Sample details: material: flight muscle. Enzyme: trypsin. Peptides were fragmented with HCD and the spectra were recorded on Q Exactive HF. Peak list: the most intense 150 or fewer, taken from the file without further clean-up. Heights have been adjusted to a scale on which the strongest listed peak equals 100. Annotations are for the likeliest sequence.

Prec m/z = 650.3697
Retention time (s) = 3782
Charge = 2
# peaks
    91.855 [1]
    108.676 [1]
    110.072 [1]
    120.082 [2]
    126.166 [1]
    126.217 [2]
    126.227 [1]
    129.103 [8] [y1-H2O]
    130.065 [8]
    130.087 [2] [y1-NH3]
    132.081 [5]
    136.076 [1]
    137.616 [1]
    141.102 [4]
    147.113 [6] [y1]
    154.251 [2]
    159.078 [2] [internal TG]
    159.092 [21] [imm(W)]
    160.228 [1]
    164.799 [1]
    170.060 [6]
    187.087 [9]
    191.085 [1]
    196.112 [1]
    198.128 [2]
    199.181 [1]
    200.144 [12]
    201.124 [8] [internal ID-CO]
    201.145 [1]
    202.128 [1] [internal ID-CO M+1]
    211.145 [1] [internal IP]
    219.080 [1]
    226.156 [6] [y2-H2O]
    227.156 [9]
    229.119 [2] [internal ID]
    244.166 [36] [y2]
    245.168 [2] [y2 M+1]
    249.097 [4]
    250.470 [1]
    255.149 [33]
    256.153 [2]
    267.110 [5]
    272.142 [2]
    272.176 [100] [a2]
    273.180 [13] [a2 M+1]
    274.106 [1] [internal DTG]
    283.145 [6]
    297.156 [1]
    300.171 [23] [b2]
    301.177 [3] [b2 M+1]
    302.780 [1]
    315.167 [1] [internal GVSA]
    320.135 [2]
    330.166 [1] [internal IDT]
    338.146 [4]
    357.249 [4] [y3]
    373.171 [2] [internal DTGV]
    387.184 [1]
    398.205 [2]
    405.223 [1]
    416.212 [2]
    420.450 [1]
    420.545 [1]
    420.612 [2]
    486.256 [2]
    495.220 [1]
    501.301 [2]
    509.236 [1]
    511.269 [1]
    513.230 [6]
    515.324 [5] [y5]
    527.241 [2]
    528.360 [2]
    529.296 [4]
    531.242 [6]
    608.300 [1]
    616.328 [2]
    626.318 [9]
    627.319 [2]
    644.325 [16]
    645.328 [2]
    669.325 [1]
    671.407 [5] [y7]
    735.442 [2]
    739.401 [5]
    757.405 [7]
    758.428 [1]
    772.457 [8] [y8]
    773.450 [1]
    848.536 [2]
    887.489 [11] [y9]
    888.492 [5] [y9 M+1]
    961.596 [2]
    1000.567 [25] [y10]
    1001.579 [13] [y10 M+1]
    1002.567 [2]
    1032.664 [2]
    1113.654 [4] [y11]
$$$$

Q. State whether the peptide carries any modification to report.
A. No, there is none to report.

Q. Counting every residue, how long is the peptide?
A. Length: 12 residues.

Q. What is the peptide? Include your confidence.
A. WIIDTGVSAIPK
P(correct): 99%

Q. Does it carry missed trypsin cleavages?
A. Zero missed sites.

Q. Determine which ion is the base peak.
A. The ion a2 accounts for m/z 272.176: the first 2 residues (WI), charge 1+, minus CO.